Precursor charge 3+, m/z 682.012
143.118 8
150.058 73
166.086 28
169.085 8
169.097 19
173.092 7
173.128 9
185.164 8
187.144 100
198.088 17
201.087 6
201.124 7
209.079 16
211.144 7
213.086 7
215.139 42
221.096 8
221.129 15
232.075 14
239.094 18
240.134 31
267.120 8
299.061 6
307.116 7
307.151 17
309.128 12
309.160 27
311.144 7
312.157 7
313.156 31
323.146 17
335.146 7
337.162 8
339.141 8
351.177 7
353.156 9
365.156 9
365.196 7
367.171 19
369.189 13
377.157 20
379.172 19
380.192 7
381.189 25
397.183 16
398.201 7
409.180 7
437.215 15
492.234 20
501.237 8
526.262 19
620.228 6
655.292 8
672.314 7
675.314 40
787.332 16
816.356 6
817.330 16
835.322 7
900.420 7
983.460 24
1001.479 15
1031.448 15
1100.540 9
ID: AC(+57.02)GLGNVDLTVVGIPAASAGAM [90%]
Mods: carbamidomethylation on C2
Elemental formula: C86H146N24O29S2
Explained intensity: 24%
Bond coverage: 8 of 21
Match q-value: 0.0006
Protein's organism: Giardia intestinalis
Neutral mass: 2043.014 Da
Order taken from the database: A1-C2, G3-V7, D8-L9, V12-I14, P15-G20
Fragment assignments:
143.118 8 ?
150.058 73 y(1)+
166.086 28 ?
169.085 8 ?
169.097 19 ?
173.092 7 ?
173.128 9 ?
185.164 8 ?
187.144 100 ?
198.088 17 ?
201.087 6 ?
201.124 7 ?
209.079 16 ?
211.144 7 ?
213.086 7 ?
215.139 42 ?
221.096 8 y(2)+
221.129 15 ?
232.075 14 b(2)+
239.094 18 ?
240.134 31 PAA internal
267.120 8 ?
299.061 6 ?
307.116 7 ?
307.151 17 ?
309.128 12 ?
309.160 27 ?
311.144 7 ?
312.157 7 ?
313.156 31 ?
323.146 17 ?
335.146 7 ?
337.162 8 ?
339.141 8 ?
351.177 7 ?
353.156 9 ?
365.156 9 ?
365.196 7 ?
367.171 19 ?
369.189 13 ?
377.157 20 ?
379.172 19 ?
380.192 7 ?
381.189 25 ?
397.183 16 ?
398.201 7 PAASA internal
409.180 7 ?
437.215 15 ?
492.234 20 ?
501.237 8 ?
526.262 19 ?
620.228 6 ?
655.292 8 b(7)-NH3+
672.314 7 b(7)+
675.314 40 y(8)+
787.332 16 ?
816.356 6 ?
817.330 16 ?
835.322 7 ?
900.420 7 b(9)+
983.460 24 b(10)-H2O+
1001.479 15 b(10)+
1031.448 15 ?
1100.540 9 b(11)+

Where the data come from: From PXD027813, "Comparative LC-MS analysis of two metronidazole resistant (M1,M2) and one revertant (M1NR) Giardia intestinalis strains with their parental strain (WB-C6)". Sample: Giardia lamblia ATCC 50803. Sample details: material: trophozoite cells; medium: TYI-S-33; strain: WB-C6; genotype: parental, metronidazole sensitive. Digestion of the proteins employed trypsin. Instrument: Q Exactive Plus (fragmentation by HCD).